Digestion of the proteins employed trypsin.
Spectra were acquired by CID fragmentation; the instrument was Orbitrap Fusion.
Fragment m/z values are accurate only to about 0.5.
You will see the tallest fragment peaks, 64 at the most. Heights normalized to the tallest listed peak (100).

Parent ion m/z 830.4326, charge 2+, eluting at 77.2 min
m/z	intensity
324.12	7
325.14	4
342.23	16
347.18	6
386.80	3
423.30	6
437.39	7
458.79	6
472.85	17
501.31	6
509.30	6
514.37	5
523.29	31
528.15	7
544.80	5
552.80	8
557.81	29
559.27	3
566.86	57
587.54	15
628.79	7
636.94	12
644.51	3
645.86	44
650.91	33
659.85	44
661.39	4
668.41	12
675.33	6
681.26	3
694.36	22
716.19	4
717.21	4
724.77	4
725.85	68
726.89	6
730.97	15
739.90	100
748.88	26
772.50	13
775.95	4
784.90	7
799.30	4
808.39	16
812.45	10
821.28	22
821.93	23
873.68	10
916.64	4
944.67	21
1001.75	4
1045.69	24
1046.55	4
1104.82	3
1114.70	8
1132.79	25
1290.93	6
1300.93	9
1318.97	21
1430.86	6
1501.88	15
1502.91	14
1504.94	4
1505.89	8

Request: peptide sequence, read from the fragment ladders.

Precursor (2+) at m/z 830.4326: neutral mass 1658.851 Da.

b-ion ladder, read starting at the N-terminus, from a single proton (1.007):
b1 587.54: +586.53 = K(+229.16) with the terminal +229.16
b2 644.51: +56.97 = G
b3 772.50: +127.99 = Q
b4 873.68: +101.18 = T
b5 944.67: +70.99 = A
b6 1045.69: +101.02 = T
b7 1132.79: +87.10 = S
b8 1318.97: +186.18 = W
MH+ - H2O - last b ion: 322.88 = possibly C(+57.02) + Y, or H + W (order not shown)

The steps fix [+229.1629]-K[+229.1629]GQTATSW[322.88], where a mass stands for residues that they leave open.

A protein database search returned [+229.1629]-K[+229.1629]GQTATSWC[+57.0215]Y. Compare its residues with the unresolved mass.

C[+57.0215]Y weighs 323.094, for the gap of 322.88.
The peptide's calculated mass is 1658.849 Da.

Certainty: very high
Peak assignments: 342.23 [y2] | 528.15 [y3] | 587.54 [b1] | 644.51 [b2] | 772.50 [b3] | 873.68 [b4] | 944.67 [b5] | 472.85 [b5(2+)] | 1045.69 [b6] | 523.29 [b6(2+)] | 1132.79 [b7] | 566.86 [b7(2+)] | 1318.97 [b8] | 659.85 [b8(2+)] | 739.90 [b9(2+)] | 324.12 [y2-H2O] | 1114.70 [b7-H2O] | 1300.93 [b8-H2O] | 916.64 [a5] | 1104.82 [a7] | 1290.93 [a8] | 821.28 [precursor-H2O(2+)] | 1046.55 [b6 M+1]